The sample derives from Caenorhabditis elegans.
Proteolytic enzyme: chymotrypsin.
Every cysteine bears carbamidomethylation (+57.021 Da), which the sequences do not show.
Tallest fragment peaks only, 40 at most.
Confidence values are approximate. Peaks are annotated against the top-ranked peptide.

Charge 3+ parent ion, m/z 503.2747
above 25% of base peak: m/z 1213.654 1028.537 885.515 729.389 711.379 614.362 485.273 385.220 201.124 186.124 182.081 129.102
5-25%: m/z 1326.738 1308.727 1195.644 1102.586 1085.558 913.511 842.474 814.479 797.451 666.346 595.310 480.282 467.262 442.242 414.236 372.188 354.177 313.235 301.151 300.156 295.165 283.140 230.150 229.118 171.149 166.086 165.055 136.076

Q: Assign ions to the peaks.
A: {"b6": 729.389, "b3": 385.220, "b11": 1213.654, "int GK": 186.124, "b6-H2O": 711.379, "y1": 182.081, "b9": 1028.537, "a8": 885.515, "b5": 614.362, "int LD-CO": 201.124, "immonium Y": 136.076, "b7": 842.474, "b10": 1085.558, "a7": 814.479, "b8": 913.511, "int DGKI": 414.236, "int DGK": 301.151, "y6": 666.346, "y2": 295.165, "int LD": 229.118, "int ADGK": 372.188, "b12": 1326.738, "b12-H2O": 1308.727, "b11-H2O": 1195.644, "int TK": 230.150, "y5": 595.310, "y4": 480.282, "int DLA": 300.156}

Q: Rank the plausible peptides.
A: RLDTKDLADGKIY (confidence 0.99)